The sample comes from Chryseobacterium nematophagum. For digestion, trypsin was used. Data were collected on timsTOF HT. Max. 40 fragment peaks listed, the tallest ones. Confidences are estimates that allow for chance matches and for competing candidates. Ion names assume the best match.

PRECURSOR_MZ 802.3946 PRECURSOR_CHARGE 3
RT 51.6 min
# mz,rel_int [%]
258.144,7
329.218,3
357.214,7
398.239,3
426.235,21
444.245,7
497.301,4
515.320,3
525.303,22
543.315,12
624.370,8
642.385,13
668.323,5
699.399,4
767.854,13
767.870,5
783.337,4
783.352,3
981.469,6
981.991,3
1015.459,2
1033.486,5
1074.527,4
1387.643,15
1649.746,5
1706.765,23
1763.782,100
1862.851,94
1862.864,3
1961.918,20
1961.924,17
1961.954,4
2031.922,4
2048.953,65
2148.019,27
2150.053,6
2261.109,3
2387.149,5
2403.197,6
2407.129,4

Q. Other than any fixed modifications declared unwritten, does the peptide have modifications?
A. No reportable modification.

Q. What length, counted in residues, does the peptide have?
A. Residue count: 22.

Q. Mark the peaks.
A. {"258.144": "b3", "329.218": "a4", "357.214": "b4", "426.235": "b5-H2O", "444.245": "b5", "515.320": "a6", "525.303": "b6-H2O", "543.315": "b6", "624.370": "b7-H2O", "642.385": "b7", "668.323": "y5", "699.399": "b8", "767.854": "y12²⁺", "783.352": "y6", "981.469": "y17²⁺", "1033.486": "y8", "1074.527": "y19²⁺", "1387.643": "y11", "1649.746": "y13", "1706.765": "y14", "1763.782": "y15", "1862.851": "y16", "1961.918": "y17", "2031.922": "y18-NH3", "2048.953": "y18", "2148.019": "y19", "2261.109": "y20"}

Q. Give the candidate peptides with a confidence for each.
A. SGIVSVVGGDFPQEHLDMFTNR, probability 99%

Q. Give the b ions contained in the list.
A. b3, b4, b5, b6, b7 and b8.